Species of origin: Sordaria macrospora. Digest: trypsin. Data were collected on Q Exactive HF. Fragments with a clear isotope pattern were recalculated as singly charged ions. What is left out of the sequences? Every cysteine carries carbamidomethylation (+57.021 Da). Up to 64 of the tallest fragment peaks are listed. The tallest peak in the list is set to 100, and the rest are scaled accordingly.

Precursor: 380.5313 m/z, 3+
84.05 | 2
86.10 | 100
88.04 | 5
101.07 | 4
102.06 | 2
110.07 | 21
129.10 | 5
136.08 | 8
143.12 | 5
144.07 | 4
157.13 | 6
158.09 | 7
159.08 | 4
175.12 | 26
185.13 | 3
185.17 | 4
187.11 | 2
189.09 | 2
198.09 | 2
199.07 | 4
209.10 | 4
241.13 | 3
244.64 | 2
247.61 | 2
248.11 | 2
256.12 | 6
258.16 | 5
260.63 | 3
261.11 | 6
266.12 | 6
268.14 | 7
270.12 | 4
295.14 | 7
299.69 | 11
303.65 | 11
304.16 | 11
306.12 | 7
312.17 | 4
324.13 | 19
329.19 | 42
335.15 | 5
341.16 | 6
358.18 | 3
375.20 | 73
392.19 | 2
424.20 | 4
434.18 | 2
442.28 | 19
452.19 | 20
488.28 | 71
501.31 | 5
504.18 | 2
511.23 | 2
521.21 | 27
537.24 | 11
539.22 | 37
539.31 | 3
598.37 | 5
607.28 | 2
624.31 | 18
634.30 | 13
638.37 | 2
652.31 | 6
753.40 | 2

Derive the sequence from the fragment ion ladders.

For precursor m/z 380.5313 and charge 3+: neutral mass 1138.572 Da.

y series from the C-terminal end, starting value H2O + H+ (19.018):
y1 175.12: +156.10 = R
y2 304.16: +129.04 = a gap consistent with E
y3 375.20: +71.04 = A
y4 488.28: +113.08 = L/I
Taking the last y ion from MH+ leaves 651.30 = a stretch of undetermined residues

b series from the N-terminal end, starting value H+ (1.007):
b(n) 324.13: +323.12 = a gap that may be H + W (this step gives no order)
b(n) 452.19: +128.06 = Q
b(n) 539.22: +87.03 = S
b(n) 652.31: +113.09 = L/I

What the steps support is <gap 323.12>QSLLA<gap 129.04>R; they leave the rest open. I and L are not distinguished.

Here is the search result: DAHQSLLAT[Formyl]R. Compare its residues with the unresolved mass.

323.12: DAH, 323.123 by calculation
129.04: T[Formyl], 129.043 by calculation
Its calculated mass is 1138.573 Da, and the precursor gives 1138.572.

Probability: 90%
Matched peaks:
84.05 → immonium Q-NH3
86.10 → immonium L/I
88.04 → a1
101.07 → immonium Q
110.07 → immonium H
157.13 → int LA-CO
158.09 → y1-NH3
159.08 → a2
175.12 → y1
185.13 → int LA
209.10 → int AH
244.64 → y4 2+
261.11 → b5-H2O 2+
266.12 → int HQ
270.12 → b5 2+
304.16 → y2
306.12 → b3-H2O
324.13 → b3
358.18 → y3-NH3
375.20 → y3
424.20 → a4
434.18 → b4-H2O
452.19 → b4
488.28 → y4
511.23 → a5
521.21 → b5-H2O
539.22 → b5
624.31 → a6
634.30 → b6-H2O
652.31 → b6